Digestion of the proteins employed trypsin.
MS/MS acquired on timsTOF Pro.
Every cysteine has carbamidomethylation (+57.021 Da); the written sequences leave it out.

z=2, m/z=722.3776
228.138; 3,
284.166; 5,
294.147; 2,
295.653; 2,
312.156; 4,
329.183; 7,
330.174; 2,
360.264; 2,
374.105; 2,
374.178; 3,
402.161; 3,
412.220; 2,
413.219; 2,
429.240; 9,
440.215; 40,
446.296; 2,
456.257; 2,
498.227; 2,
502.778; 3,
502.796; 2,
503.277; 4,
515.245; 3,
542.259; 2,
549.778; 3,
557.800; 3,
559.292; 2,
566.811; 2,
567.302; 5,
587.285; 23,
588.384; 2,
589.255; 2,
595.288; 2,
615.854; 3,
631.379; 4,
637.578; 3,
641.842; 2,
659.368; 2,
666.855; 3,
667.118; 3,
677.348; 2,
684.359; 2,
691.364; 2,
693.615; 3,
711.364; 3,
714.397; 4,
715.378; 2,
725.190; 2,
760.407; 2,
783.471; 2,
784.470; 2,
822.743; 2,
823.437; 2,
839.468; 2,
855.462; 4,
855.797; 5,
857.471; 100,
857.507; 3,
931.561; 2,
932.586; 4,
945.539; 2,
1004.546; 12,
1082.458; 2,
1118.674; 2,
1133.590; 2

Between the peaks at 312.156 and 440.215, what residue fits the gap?
For a gap of 128.059, the match is glutamine (Q), with residue mass 128.059.

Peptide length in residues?
Peptide length = 13 residues.

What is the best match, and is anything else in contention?
[Gln->pyro-Glu]-QTVQFPEANSLVK [firm, 99%]

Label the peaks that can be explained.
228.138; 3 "?",
284.166; 5 "a3",
294.147; 2 "b3-H2O",
295.653; 2 "?",
312.156; 4 "b3",
329.183; 7 "int(TVQ)",
330.174; 2 "?",
360.264; 2 "?",
374.105; 2 "?",
374.178; 3 "?",
402.161; 3 "int(EANS)",
412.220; 2 "a4",
413.219; 2 "?",
429.240; 9 "y8 2+",
440.215; 40 "b4",
446.296; 2 "y4",
456.257; 2 "?",
498.227; 2 "?",
502.778; 3 "y9 2+",
502.796; 2 "?",
503.277; 4 "?",
515.245; 3 "?",
542.259; 2 "?",
549.778; 3 "?",
557.800; 3 "y10-H2O 2+",
559.292; 2 "a5",
566.811; 2 "y10 2+",
567.302; 5 "?",
587.285; 23 "b5",
588.384; 2 "?",
589.255; 2 "?",
595.288; 2 "?",
615.854; 3 "?",
631.379; 4 "y6",
637.578; 3 "?",
641.842; 2 "?",
659.368; 2 "?",
666.855; 3 "y12 2+",
667.118; 3 "?",
677.348; 2 "?",
684.359; 2 "?",
691.364; 2 "?",
693.615; 3 "?",
711.364; 3 "?",
714.397; 4 "?",
715.378; 2 "?",
725.190; 2 "?",
760.407; 2 "y7",
783.471; 2 "?",
784.470; 2 "?",
822.743; 2 "?",
823.437; 2 "?",
839.468; 2 "y8-H2O",
855.462; 4 "?",
855.797; 5 "?",
857.471; 100 "y8",
857.507; 3 "?",
931.561; 2 "?",
932.586; 4 "?",
945.539; 2 "?",
1004.546; 12 "y9",
1082.458; 2 "?",
1118.674; 2 "?",
1133.590; 2 "?"

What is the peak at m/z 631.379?
It is y6 at m/z 631.379: the last 6 residues (ANSLVK), charge 1+.

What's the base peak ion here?
m/z 857.471 = y8; the last 8 residues (PEANSLVK), charge 1+.

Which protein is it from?
C1QC protein (C1QC, Q1RMH5), residues 156 to 168; the same sequence is also encoded elsewhere (other genes: 1).